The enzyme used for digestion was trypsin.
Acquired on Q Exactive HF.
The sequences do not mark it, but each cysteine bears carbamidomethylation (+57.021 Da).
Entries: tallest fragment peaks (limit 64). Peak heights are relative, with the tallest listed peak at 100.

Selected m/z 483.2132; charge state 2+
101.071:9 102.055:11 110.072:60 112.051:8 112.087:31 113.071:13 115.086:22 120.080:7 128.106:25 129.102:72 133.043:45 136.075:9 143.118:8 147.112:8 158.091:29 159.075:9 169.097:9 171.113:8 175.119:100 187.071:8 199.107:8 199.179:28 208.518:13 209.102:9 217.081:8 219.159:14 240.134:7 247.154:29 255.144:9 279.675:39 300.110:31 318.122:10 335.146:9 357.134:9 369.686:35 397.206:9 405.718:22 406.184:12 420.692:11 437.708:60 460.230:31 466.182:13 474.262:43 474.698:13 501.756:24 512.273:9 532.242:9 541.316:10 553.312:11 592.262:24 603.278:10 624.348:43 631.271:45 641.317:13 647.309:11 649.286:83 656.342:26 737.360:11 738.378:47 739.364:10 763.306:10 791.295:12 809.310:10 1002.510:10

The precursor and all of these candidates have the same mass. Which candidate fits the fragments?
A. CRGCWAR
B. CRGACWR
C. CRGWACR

Select C (CRGWACR).

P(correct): 99%
Annotated peaks:
- imm(R-NH3), 112.087
- a1, 133.043
- y1-NH3, 158.091
- y1, 175.119
- b2-NH3, 300.110
- y2-NH3, 318.122
- y2, 335.146
- b3-NH3, 357.134
- y3, 406.184
- prec-NH3^2, 474.698
- y4, 592.262
- a5, 603.278
- b5, 631.271
- y5, 649.286
- a6, 763.306
- b6, 791.295